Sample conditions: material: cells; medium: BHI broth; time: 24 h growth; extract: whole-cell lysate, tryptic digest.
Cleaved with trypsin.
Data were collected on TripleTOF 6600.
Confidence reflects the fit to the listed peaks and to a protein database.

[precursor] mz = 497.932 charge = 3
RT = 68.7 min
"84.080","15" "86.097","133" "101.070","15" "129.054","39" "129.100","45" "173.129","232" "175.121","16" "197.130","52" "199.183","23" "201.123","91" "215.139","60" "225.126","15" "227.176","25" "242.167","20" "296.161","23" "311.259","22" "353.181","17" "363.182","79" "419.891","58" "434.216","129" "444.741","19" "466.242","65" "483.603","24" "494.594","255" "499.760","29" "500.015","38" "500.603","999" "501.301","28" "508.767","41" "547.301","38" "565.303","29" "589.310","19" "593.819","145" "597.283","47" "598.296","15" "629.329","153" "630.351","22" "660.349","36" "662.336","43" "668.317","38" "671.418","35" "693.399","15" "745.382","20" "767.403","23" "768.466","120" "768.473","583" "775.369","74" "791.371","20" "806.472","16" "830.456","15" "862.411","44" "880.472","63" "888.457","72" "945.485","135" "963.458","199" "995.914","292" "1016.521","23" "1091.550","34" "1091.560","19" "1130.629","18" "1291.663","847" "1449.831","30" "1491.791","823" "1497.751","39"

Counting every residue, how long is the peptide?
A total of 14 residues.

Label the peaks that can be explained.
84.080	immonium K-NH3
86.097	immonium L/I
173.129	a2
175.121	y1
201.123	b2
363.182	y3
434.216	y4
547.301	y5
565.303	b11++
593.819	b12++
662.336	y6
791.371	y7
830.456	b8
862.411	y8
945.485	b9
963.458	y9
1091.550	y10
1291.663	y12
1491.791	precursor

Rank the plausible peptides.
TVSLKTAEDIAGMR (almost certain, 99%)

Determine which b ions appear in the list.
b2, b8, b9, b11 and b12.

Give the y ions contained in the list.
y1, y3, y4, y5, y6, y7, y8, y9, y10 and y12.

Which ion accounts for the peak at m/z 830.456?
Assignment for m/z 830.456: b8, i.e. the first 8 residues (TVSLKTAE), charge 1+.

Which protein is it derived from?
Methionine aminopeptidase (map1, C3K5E5), residues 2 to 15.